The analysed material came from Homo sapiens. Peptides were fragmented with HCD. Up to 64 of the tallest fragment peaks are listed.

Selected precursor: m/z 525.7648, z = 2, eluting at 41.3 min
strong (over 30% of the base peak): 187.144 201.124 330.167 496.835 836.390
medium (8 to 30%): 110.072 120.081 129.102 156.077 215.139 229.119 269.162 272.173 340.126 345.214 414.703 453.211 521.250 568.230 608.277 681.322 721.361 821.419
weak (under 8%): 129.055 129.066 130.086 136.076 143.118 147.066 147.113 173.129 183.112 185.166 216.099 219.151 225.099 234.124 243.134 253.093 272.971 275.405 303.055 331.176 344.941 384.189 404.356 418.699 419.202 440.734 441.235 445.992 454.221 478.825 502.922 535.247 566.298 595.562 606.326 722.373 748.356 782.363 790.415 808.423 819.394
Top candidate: TLN(+0.98)ISHDLH, probability 99%
Formula: C45H71N13O16 | Theoretical neutral mass: 1049.5142 Da | Mass error: +0.8 ppm | Protein match: CMP-N-acetylneuraminate-poly-alpha-2,8-sialyltransferase (ST8SIA4, Q92187) | Position in protein: 117-125 | Order not shown by the fragments: T1-L2
What each peak is: 187.144 (a2), 201.124 (internal-IS), 836.390 (y7), 330.167 (b3), 215.139 (b2), 608.277 (y5), 156.077 (y1), 110.072 (imm H), 453.211 (internal-N(+0.98)ISH), 229.119 (internal-LN(+0.98)), 721.361 (y6), 269.162 (y2), 340.126 (internal-SHD), 521.250 (y4), 419.202 (y7^2 M+1), 418.699 (y7^2), 384.189 (y3), 782.363 (b7), 183.112 (internal-IS-18), 173.129 (internal-IS-28), 253.093 (internal-HD), 225.099 (internal-SH)